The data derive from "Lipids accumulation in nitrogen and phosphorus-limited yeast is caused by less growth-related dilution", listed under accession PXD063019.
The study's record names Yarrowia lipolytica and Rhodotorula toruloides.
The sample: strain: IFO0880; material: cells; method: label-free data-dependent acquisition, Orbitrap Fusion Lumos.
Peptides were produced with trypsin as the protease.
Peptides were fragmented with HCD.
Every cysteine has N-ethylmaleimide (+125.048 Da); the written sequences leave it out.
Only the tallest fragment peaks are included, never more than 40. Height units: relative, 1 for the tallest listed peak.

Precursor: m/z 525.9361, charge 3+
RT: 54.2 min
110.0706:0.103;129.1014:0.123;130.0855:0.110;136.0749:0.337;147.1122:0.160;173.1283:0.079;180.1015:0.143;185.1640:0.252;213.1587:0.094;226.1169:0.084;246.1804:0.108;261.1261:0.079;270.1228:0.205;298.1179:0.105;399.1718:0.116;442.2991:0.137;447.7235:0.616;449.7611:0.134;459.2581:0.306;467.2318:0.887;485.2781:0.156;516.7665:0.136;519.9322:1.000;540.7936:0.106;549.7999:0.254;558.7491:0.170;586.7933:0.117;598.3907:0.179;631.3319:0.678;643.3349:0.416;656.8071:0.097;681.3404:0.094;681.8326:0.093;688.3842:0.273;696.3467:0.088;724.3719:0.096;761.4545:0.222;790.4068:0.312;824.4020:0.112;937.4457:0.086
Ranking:
1. QWYEAHYGVPVVK | firm
Elemental formula: C76H106N18O19
Calculated monoisotopic mass: 1574.7882 Da
Bonds covered: 11 of 12
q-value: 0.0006
Observed mass: 1574.786 Da
Order not fixed by the main ion series: G8-V9
Peak annotations: precursor-H2O 3+ at 519.93 | y11 2+ at 631.33 | imm(Y) at 136.07 | y10 2+ at 549.80 | y7 at 761.45 | y6 at 598.39 | b9-H2O 2+ at 558.75 | y1 at 147.11 | y9 2+ at 485.28 | y4 at 442.30 | y8 2+ at 449.76 | y1-H2O at 129.10 | b6-H2O 2+ at 399.17 | y1-NH3 at 130.09 | y2 at 246.18 | y10-H2O 2+ at 540.79 | b2-NH3 at 298.12 | imm(H) at 110.07 | b11-H2O 2+ at 656.81 | y12 2+ at 724.37 | y3 2+ at 173.13